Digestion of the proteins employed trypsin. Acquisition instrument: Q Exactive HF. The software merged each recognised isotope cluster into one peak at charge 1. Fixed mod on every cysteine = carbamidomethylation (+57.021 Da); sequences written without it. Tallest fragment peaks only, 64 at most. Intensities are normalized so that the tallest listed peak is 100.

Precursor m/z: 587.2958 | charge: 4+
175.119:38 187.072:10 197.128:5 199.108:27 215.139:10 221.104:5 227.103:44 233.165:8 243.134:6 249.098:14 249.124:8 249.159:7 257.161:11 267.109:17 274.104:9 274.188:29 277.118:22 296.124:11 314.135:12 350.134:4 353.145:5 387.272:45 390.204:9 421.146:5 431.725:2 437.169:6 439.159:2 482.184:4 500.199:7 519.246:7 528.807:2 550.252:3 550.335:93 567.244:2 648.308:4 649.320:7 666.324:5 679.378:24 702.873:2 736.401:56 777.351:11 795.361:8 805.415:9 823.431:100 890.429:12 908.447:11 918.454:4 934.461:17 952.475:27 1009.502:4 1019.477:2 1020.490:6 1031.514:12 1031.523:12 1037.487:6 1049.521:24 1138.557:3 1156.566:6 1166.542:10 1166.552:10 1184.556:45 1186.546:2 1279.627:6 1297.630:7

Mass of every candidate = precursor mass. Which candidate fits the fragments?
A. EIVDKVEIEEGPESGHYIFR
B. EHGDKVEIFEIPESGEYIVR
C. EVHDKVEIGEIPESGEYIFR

B.

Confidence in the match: highly likely
Fragment assignments: y7 (823.43) | y4 (550.34) | y6 (736.40) | b10 (1184.56) | y3 (387.27) | PE internal (227.10) | y1 (175.12) | y2 (274.19) | PE-CO internal (199.11) | y8 (952.48) | y5 (679.38) | y9 (1049.52) | FE internal (277.12) | b2 (267.11) | y8-H2O (934.46) | b2-H2O (249.10) | b8-H2O (890.43) | y9-H2O (1031.51) | y18-H2O 2+ (1031.52) | PES internal (314.14) | PES-H2O internal (296.12) | b8 (908.45) | y2-NH3 (257.16) | b7-H2O (777.35) | GE internal (187.07) | b10-H2O (1166.55) | EI-CO internal (215.14) | ESG internal (274.10) | EIF internal (390.20) | y7-H2O (805.42) | FE-CO internal (249.12) | b7 (795.36) | EIFE internal (519.25) | b11 2+ (649.32) | b11 (1297.63) | PESGE internal (500.20) | EI internal (243.13) | b11-H2O (1279.63) | SGEY internal (437.17) | a10 (1156.57) | b4-H2O (421.15) | b6 (666.32) | GEY internal (350.13) | b6-H2O (648.31) | b4 (439.16)